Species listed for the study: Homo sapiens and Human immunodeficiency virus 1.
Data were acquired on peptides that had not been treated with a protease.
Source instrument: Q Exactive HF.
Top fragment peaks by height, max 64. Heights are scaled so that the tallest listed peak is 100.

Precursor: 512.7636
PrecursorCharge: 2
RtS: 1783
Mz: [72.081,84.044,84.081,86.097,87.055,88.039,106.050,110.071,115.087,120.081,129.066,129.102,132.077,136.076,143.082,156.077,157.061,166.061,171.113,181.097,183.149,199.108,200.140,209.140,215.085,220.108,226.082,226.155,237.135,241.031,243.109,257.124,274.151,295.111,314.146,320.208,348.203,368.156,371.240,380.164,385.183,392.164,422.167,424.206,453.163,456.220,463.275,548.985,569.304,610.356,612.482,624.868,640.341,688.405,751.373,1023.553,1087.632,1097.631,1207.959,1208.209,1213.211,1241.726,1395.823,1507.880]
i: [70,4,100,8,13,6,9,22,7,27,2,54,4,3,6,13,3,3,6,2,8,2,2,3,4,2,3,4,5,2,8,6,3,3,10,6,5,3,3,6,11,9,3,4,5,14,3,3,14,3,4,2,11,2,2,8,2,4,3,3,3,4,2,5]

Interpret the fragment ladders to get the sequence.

The 2+ precursor at m/z 512.7636 corresponds to a neutral mass of 1023.513 Da.

b ions, from the N-terminus, starting at a proton (1.007):
b2 143.082: +142.075 = a mass that would fit A + A
b3 257.124: +114.042 = N
b4 385.183: +128.059 = Q
b5 456.220: +71.037 = A
b6 569.304: +113.084 = L/I
b7 640.341: +71.037 = A
Last b -> MH+ - H2O (whole peptide): 366.17 = unidentified residues

Combined: <142.075>NQALA<366.17>. These steps give only the mass of each gap. L = Leu or Ile.

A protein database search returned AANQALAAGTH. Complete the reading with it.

The gap of 142.075 is AA, calculated 142.074.
The gap of 366.17 is AGTH, calculated 366.165.
Whole peptide: calculated 1023.510 Da, measured 1023.513.

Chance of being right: 99%
Annotation: {"H immonium": 110.071, "b5+": 456.220, "b6+": 569.304, "y1+": 156.077, "N immonium": 87.055, "b7+": 640.341, "b4+": 385.183, "y3+": 314.146, "L/I immonium": 86.097, "a2+": 115.087, "b3+": 257.124, "b2+": 143.082, "Q-NH3 immonium": 84.044, "b4-NH3+": 368.156, "b9-NH3+": 751.373}